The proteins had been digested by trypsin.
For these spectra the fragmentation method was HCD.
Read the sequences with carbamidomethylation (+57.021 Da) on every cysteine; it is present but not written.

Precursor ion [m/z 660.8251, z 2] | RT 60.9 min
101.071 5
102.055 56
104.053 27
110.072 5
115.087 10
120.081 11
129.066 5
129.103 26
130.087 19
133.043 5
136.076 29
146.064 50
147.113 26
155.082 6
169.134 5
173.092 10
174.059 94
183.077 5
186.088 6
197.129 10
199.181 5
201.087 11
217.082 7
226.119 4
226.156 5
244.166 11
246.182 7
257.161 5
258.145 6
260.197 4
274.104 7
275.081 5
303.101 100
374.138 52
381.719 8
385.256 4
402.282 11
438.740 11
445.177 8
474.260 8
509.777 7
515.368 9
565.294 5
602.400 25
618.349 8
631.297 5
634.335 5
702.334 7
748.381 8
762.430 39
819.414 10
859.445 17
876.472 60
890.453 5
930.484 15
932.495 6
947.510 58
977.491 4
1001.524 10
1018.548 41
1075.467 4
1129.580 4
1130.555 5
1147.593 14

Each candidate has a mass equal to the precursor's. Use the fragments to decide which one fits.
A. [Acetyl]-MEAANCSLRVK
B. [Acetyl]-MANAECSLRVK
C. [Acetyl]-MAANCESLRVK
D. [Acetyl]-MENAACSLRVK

A. Compare the matched b and y ions: 19 for A, 10 for B, 8 for C and 13 for D.

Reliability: 99%
Peak annotations: 102.055 (immonium E), 104.053 (immonium M), 129.103 (y1-H2O), 130.087 (y1-NH3), 133.043 (immonium C(cam)), 146.064 (a1), 147.113 (y1), 173.092 (int. EA-CO), 174.059 (b1), 183.077 (int. EA-H2O), 186.088 (int. AN), 201.087 (int. EA), 246.182 (y2), 275.081 (int. NC), 303.101 (b2), 374.138 (b3), 381.719 (y6 2+), 385.256 (y3-NH3), 402.282 (y3), 438.740 (y7 2+), 445.177 (b4), 474.260 (y8 2+), 509.777 (y9 2+), 515.368 (y4), 565.294 (y10-H2O 2+), 602.400 (y5), 762.430 (y6), 859.445 (y7-NH3), 876.472 (y7), 930.484 (y8-NH3), 947.510 (y8), 1001.524 (y9-NH3), 1018.548 (y9), 1075.467 (b9), 1129.580 (y10-H2O), 1130.555 (y10-NH3), 1147.593 (y10)